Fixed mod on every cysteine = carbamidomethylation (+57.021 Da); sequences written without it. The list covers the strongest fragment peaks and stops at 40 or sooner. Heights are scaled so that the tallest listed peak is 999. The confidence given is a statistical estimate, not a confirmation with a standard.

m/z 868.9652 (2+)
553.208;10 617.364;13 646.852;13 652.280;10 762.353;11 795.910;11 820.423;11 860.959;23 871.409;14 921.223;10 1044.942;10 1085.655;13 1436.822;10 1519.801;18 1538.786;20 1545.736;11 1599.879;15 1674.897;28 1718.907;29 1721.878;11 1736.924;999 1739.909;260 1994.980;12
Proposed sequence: HYDHVLIELTQAGLK
How sure: good
Mods: none
Molecular formula: C79H125N21O23
Calculated monoisotopic mass: 1735.9257 Da
Precursor mass error: -5.7 ppm
Backbone bonds with an ion: 6 of 14
Protein: DNA replication licensing factor MCM6 (Mcm6, P97311)
Position in protein: 782-796
Neutral mass: 1735.916 Da
Termini: one end was not made by the enzyme
Residues whose order the peaks leave open: D3-H4, L6-L9, T10-L14
Annotation:
553.21  b4+
617.36  y6+
652.28  b5+
795.91  b14++
1085.66  y10+
1436.82  y13+
1599.88  y14+
1736.92  p+

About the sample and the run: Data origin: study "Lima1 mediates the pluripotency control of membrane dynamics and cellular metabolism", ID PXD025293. Species: Mus musculus. The sample: treatment: proximity-dependent biotinylation of Lima1 interactors; extract: anti-biotin antibody enrichment of biotinylated peptides. Cleavage enzyme: trypsin. Instrument of acquisition: timsTOF Pro. Fragment peaks have been charge-reduced to 1+ wherever their charge could be determined.